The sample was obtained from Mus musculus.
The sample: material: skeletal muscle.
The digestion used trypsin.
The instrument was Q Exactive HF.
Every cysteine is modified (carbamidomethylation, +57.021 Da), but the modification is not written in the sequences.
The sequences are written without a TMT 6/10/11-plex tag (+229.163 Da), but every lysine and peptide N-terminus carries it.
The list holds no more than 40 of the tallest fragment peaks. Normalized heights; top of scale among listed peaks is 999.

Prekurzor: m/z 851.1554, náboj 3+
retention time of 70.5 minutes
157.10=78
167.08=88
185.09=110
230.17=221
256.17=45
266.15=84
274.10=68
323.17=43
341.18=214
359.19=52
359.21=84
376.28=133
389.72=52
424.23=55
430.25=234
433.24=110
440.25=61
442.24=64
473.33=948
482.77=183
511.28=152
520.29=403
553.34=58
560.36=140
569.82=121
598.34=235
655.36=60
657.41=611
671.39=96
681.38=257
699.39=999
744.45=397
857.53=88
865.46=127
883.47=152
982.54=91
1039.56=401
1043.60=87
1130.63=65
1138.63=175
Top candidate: EAPATPSVGVIAVSGEISPSPK (confident, 99%)
PTMs: only the fixed ones; Calculated mass: 2550.4311 Da; Mass error: +5.2 ppm; Share of listed intensity explained: 82%; Bonds covered: 16 of 21; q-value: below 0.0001; From protein: Nascent polypeptide-associated complex subunit alpha, muscle-specific form (Naca, P70670); Protein's organism: Mus musculus; Order taken from the database: P3-A4, P6-S7, I11-V13, G15-E16
Annotated peaks:
699.39: b5
473.33: y2
657.41: y4
1039.56: b9
744.45: y5
681.38: b5-H2O
598.34: b4
430.25: b2
230.17: intact tag
341.18: int. APAT
1138.63: b10
883.47: b7
560.36: y3
376.28: y1
865.46: b7-H2O
185.09: int. PS
671.39: a5
982.54: b8
857.53: y6
167.08: int. PS-H2O
1043.60: y8
359.21: b1
157.10: int. VG
274.10: int. SGE
1130.63: y9
440.25: int. PSVGV
553.34: int. PSVGVI
256.17: int. VGV